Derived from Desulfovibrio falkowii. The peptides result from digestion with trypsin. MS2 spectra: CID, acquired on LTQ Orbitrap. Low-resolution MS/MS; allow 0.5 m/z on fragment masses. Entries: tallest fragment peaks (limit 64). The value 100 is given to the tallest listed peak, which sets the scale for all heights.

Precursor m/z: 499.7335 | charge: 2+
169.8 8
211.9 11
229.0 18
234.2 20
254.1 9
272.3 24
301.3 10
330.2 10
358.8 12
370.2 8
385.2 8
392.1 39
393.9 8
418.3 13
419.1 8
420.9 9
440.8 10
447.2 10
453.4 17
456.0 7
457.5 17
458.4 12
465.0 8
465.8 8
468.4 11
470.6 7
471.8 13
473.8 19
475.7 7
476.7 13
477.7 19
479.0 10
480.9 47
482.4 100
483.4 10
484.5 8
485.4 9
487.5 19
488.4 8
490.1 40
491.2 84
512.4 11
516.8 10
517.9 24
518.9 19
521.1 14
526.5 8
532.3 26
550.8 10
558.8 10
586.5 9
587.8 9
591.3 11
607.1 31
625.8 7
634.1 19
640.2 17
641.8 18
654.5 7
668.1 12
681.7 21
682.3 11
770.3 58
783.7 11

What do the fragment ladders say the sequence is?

Taking the precursor at m/z 499.7335 with its charge of 2+, we get a neutral mass of 997.452 Da.

Here is the y series, read from the C-terminus and starting from water plus a proton (19.018):
y2 234.2: +215.2 = tentatively K/Q + S, or N + T, order unknown
y? 607.1: +372.9 = residues left unassigned
y? 770.3: +163.2 = Y
What remains between the final y ion and the whole peptide (MH+)? 228.2 = tentatively D + L/I, or E + V, or M + P, or N + N, order unknown

b ladder, read from the N-terminal end, beginning with a proton (1.007):
b2 229.0: +228.0 = tentatively D + L/I, or E + V, or M + P, or N + N, order unknown
b3 392.1: +163.1 = Y
b4 521.1: +129.0 = E
b5 634.1: +113.0 = L/I
Beyond the last b ion, up to the whole peptide (MH+, less water): 346.3 = residues left unassigned

b 634.1 plus y 234.2 differs from the neutral mass plus two protons by 131.2 = M

The steps fix <gap 228.0>YELM<gap 215.2>, where a mass stands for residues that they leave open. L = Leu or Ile.

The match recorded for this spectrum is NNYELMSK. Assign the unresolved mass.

228.0 Da is NN, whose residues add up to 228.086.
215.2 Da is SK, whose residues add up to 215.127.
Total: 997.454 Da calculated, 997.452 Da from the precursor.

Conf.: probable
Peak annotations: b2-NH3 at 211.9, b2 at 229.0, y2 at 234.2, b3 at 392.1, b4 at 521.1, y5 at 607.1, b5 at 634.1, y6 at 770.3